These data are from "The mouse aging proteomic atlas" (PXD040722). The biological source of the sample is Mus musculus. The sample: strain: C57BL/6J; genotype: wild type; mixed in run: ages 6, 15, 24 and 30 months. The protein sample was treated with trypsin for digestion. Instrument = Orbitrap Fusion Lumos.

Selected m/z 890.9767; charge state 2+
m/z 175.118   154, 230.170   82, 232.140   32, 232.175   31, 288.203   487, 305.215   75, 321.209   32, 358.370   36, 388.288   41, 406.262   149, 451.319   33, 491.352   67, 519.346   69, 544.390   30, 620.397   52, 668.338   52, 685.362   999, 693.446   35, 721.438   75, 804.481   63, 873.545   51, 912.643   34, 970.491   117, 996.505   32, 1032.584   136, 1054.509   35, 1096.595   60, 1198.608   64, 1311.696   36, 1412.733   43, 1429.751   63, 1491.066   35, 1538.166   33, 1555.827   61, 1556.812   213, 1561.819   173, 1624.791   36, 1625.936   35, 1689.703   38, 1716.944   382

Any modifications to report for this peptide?
Yes, a TMTpro tag on the N-terminus and oxidation on M5.

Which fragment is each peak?
y1 +R at 175.118 | y2 +L at 288.203 | y6 at 685.362 | b1 +[TMTpro]-T at 406.262 | b2 +I at 519.346 | b3 +T at 620.397 | b4 +T at 721.438 | b7 +M[Oxidation]ID at 1096.595 | y6-NH3 at 668.338 | y9-CH4SO at 996.505 | y11-CH4SO at 1198.608 | y12-CH4SO at 1311.696 | b5-CH4SO at 804.481 | b7-CH4SO at 1032.584 | b11-CH4SO at 1429.751 | a2 at 491.352 | a4 at 693.446 | tag ion at 305.215

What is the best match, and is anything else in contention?
[TMTpro]-TITTM[Oxidation]IDGPQDLR
Estimated probability: 0.99
Alternative assignments: -

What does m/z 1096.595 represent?
At m/z 1096.595 the ion is b7, which denotes the first 7 residues (TITTMID), charge 1+.

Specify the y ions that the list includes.
y1, y2 and y6.

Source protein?
Tenascin XB (Tnxb, A0A5F8MPH8), residues 822 to 834 (not unique: other genes encoding it, 1).